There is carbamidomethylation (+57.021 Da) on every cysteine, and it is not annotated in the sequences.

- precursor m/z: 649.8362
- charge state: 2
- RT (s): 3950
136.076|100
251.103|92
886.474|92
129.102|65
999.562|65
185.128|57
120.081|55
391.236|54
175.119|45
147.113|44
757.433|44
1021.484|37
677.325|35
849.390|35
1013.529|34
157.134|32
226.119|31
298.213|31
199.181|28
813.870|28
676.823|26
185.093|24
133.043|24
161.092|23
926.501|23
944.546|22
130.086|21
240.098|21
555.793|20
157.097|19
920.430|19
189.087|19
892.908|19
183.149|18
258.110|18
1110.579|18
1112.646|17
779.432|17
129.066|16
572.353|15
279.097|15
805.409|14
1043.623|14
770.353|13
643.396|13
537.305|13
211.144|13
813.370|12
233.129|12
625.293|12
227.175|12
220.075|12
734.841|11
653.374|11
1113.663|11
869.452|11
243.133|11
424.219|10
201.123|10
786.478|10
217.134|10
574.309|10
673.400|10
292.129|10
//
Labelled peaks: 147.113 [y1]; 424.219 [y3]; 537.305 [y4]; 779.432 [y6]; 926.501 [y7]; 1013.529 [y8]; 1110.579 [y9]; 555.793 [y9(2+)]; 189.087 [b2]; 129.102 [y1-H2O]; 130.086 [y1-NH3]; 161.092 [a2]; 120.081 [immonium F]; 136.076 [immonium Y]
Proposed peptides:
  TSPSFEILNYK [very high]
Modified residues: none | Chemical formula: C60H91N13O19 | Monoisotopic mass: 1297.6554 Da | Precursor error: +1.9 ppm | Share of listed intensity explained: 27% | Bond coverage: 7 of 10 | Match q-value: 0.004 | Precursor neutral mass: 1297.658 Da | Specificity: one end was not made by the enzyme | Order not fixed by the main ion series: T1-S2, E6-I7, N9-Y10

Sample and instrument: Taxonomy: Dicentrarchus labrax. The sample: material: blood serum. Digested with trypsin. Instrument for these spectra: Orbitrap Exploris 480.